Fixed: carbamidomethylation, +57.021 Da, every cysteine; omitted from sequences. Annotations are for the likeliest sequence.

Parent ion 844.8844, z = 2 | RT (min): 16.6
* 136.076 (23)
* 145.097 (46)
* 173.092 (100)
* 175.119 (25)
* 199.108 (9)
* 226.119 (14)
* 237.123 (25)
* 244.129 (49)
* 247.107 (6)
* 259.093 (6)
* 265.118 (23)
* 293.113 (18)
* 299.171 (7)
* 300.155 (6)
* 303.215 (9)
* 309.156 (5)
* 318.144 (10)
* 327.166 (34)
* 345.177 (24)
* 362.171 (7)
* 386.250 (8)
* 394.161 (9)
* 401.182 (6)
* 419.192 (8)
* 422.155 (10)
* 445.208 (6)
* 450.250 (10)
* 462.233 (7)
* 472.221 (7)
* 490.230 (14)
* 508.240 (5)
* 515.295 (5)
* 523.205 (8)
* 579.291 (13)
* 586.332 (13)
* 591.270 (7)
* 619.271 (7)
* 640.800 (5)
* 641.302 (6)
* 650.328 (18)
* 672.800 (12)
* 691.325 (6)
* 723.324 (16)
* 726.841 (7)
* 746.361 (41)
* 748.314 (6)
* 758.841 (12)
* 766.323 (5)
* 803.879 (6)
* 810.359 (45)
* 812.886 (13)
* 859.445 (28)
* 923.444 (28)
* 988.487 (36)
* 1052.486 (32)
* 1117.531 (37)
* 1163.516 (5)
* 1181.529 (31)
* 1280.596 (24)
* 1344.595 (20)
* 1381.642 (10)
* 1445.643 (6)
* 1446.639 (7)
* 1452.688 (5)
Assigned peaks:
y1 +R 175.119
y2 +K 303.215
y3 +M[+15.9949] 450.250
y4 +E 579.291
y5 +A 650.328
y6 +C 810.359
y7 +I 923.444
y8 +E 1052.486
y9 +E 1181.529
y9^2 591.270
y10 +Y 1344.595
y10^2 672.800
y11 +T 1445.643
y11^2 723.324
y12^2 +A 758.841
b2 +TA 173.092
b3 +A 244.129
b4 +T 345.177
b5 +Y 508.240
b7 +EE 766.323
y3-CH4SO 386.250
y4-CH4SO 515.295
y5-CH4SO 586.332
y6-CH4SO 746.361
y7-CH4SO 859.445
y8-CH4SO 988.487
y9-CH4SO 1117.531
y9-H2O 1163.516
y10-CH4SO 1280.596
y10-CH4SO^2 640.800
y11-CH4SO 1381.642
y11-CH4SO^2 691.325
y12-CH4SO 1452.688
y12-CH4SO^2 726.841
b3-H2O 226.119
b4-H2O 327.166
b5-H2O 490.230
b6-H2O 619.271
b7-H2O 748.314
a2 145.097
prec-CH4SO^2 812.886
int TY-CO 237.123
int TY-H2O 247.107
int EE 259.093
int TY 265.118
int YE 293.113
int TYE 394.161
int YEE 422.155
int TYEE 523.205
imm Y 136.076
y10-CH4SO^2 iso1 641.302
y11 iso1 1446.639
Interpretation: TAATYEEICAEM[+15.9949]KR, 0.99
Mods: oxidation on M12
Monoisotopic mass: 1687.7546 Da
Precursor error: -0.2 ppm
Backbone bonds with an ion: 12 of 13
Source protein: Glyceraldehyde-3-phosphate dehydrogenase (gap, B6ENP0)
Residues: 248-261
Organism: Aliivibrio salmonicida
Observed mass: 1687.754 Da
Order not shown by the fragments: T1-A2

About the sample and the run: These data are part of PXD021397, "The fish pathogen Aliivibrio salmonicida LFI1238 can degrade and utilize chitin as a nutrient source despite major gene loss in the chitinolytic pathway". Biological source: Aliivibrio salmonicida LFI1238. For digestion, trypsin was used. Run on Q Exactive, fragmented with HCD.